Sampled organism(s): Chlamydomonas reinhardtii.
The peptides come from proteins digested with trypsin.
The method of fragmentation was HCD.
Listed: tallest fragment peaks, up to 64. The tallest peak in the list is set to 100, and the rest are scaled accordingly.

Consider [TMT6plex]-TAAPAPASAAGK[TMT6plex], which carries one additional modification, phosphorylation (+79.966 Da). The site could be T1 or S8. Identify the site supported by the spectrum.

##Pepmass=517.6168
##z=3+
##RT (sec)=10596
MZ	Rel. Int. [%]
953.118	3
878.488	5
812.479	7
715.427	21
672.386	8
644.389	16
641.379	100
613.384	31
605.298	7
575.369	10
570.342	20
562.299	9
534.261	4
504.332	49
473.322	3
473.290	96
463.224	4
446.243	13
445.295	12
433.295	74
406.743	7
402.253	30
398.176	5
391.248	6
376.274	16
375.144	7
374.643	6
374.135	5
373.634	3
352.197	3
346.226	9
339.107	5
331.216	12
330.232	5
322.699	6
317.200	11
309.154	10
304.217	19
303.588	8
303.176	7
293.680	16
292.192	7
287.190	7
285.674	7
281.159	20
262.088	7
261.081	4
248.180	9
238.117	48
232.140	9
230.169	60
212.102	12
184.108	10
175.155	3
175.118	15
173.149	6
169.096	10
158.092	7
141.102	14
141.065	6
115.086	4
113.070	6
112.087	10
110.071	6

Modification at S8 explains b2 at 402.253, b3 at 473.290 and b5 at 641.379; modification at T1 does not. S8 bears the modification, and the peptide is [TMT6plex]-TAAPAPAS[Phospho]AAGK[TMT6plex].

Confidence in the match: 0.99
Ions assigned:
mz,ion
141.10,int(AP-28)
169.10,int(AP)
230.17,whole tag
322.70,y5-98^2
331.22,b1
376.27,y1
402.25,b2
406.74,y7-98^2
433.30,y2
445.30,a3
473.29,b3
504.33,y3
570.34,b4
575.37,y4
613.38,a5
641.38,b5
644.39,y5-98
715.43,y6-98
812.48,y7-98
878.49,b8-98